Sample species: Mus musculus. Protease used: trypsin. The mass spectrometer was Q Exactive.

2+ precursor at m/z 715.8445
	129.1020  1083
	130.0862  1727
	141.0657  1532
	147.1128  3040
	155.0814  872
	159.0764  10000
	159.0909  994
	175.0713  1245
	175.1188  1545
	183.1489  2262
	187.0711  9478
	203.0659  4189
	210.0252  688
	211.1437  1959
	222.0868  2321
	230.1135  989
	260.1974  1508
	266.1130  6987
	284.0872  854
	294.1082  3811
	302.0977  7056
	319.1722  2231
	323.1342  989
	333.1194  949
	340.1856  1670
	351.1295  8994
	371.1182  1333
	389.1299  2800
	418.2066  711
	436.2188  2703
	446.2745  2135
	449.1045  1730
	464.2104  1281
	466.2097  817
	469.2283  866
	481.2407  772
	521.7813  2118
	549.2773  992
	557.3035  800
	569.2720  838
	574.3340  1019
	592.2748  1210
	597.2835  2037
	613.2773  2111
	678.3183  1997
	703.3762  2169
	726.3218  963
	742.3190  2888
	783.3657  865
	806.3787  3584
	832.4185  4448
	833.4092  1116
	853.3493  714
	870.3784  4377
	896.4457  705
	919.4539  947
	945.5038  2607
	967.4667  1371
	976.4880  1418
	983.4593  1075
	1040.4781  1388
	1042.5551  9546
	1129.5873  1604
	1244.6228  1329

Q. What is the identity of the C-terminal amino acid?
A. Lysine, written K.

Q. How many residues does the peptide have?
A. Its length is 12 residues.

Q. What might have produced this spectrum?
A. DADSPLEEQWLK (confidence 99%)

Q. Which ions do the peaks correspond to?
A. 129.1020 y1-H2O+; 130.0862 y1-NH3+; 147.1128 y1+; 159.0764 a2+; 159.0909 imm. W; 175.0713 DS-CO internal; 183.1489 PL-CO internal; 187.0711 b2+; 203.0659 DS internal; 211.1437 PL internal; 260.1974 y2+; 284.0872 b3-H2O+; 302.0977 b3+; 340.1856 PLE internal; 371.1182 b4-H2O+; 389.1299 b4+; 446.2745 y3+; 469.2283 PLEE internal; 521.7813 y8++; 557.3035 y4-NH3+; 574.3340 y4+; 597.2835 PLEEQ internal; 703.3762 y5+; 783.3657 PLEEQW internal; 832.4185 y6+; 945.5038 y7+; 1042.5551 y8+; 1129.5873 y9+; 1244.6228 y10+